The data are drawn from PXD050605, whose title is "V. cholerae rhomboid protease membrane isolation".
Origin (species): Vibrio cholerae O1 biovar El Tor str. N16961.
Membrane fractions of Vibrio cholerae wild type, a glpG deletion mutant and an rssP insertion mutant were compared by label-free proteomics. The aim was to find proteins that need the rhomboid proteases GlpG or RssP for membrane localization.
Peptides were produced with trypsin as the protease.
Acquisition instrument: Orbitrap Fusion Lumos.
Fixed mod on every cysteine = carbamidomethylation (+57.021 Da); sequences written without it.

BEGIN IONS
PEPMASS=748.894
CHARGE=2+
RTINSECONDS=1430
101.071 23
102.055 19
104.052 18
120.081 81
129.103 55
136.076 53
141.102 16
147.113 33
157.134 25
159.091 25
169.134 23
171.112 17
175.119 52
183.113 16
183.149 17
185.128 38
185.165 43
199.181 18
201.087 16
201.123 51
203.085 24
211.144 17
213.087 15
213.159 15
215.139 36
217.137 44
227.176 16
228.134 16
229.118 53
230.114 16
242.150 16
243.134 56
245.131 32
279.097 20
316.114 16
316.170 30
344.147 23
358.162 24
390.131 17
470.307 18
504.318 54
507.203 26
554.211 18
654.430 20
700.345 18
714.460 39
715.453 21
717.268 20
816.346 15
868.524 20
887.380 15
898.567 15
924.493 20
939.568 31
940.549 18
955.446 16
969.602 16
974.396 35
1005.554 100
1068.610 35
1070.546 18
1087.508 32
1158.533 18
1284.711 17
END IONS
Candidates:
1. IAIEAGIADFWYK (prob. 0.90)
Modifications: none
Chemical formula: C73H105N15O19
Monoisotopic mass: 1495.7711 Da
Matched intensity: 20%
Bonds covered: 3 of 12
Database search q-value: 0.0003
Observed mass: 1495.773 Da
Order not shown by the fragments: I1-A2, I3-E4, A5-Y12
Peak identities: y1 = 147.113 | y9 = 1070.546 | b2 = 185.128 | y1-18 = 129.103 | a2 = 157.134 | imm. E = 102.055 | imm. F = 120.081 | imm. Y = 136.076 | imm. W = 159.091